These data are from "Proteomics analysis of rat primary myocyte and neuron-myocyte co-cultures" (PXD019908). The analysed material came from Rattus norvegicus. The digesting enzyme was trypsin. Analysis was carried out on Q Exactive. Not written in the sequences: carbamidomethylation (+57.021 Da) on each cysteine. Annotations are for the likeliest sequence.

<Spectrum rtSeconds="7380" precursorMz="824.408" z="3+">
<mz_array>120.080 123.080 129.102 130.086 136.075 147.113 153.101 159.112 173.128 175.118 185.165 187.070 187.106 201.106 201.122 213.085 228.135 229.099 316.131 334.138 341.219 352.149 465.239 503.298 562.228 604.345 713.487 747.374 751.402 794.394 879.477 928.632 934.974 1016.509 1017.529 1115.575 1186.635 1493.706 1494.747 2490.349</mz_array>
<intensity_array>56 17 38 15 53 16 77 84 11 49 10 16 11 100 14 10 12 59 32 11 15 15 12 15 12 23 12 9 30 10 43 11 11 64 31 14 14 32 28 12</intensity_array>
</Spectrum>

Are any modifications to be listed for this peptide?
Modifications to report: none.

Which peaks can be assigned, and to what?
F immonium: 120.080
Y immonium: 136.075
a2: 159.112
internal-SI-CO: 173.128
y1: 175.118
b2: 187.106
internal-PM-CO: 201.106
internal-SI: 201.122
internal-PM: 229.099
internal-PMS: 316.131
internal-STY-H2O: 334.138
internal-STY: 352.149
y4: 503.298
y5: 604.345
y12 2+: 747.374
y6: 751.402
y7: 879.477
y15 2+: 934.974
y8: 1016.509
y9: 1115.575
y10: 1186.635
y12: 1493.706

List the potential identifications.
SVPMSTYLVCFAVHQFTSIQR 99%

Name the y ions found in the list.
y1, y4, y5, y6, y7, y8, y9, y10, y12 and y15.

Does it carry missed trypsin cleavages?
There are none.

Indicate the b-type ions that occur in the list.
b2.